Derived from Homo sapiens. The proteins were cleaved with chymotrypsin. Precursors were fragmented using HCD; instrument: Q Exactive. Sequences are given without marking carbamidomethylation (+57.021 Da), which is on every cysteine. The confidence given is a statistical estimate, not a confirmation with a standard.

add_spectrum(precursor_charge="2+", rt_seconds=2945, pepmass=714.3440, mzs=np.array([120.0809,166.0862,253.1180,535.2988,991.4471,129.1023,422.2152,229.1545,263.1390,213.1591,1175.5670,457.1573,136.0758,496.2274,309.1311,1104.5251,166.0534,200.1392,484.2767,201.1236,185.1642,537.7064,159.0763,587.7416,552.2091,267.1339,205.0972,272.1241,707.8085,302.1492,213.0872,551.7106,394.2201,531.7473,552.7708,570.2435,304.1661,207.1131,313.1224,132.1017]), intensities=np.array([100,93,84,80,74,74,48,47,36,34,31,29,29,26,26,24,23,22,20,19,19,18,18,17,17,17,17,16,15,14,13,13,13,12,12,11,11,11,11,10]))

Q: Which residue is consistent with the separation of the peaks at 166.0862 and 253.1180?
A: That is a gap of 87.0318, so it matches serine (S) (residue mass 87.0320).

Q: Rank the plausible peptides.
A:
1. GNHILPDEDLASF (prob. 0.99)

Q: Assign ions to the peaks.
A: 120.08 imm F, 159.08 internal-AS, 166.09 y1, 213.09 internal-PD, 253.12 y2, 309.13 b3, 394.22 a4, 422.22 b4, 457.16 internal-PDED, 496.23 b9²⁺, 535.30 b5, 552.77 b10²⁺, 570.24 internal-PDEDL, 991.45 b9, 1104.53 b10, 1175.57 b11

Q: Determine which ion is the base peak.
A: The annotation at m/z 120.0809 is imm F, which stands for the immonium ion of phenylalanine.

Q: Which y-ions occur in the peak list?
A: y1 and y2.

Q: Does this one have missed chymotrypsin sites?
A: It contains 1, located after L10.

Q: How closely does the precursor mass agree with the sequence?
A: We calculate m/z 714.3437, so the error is +0.4 ppm.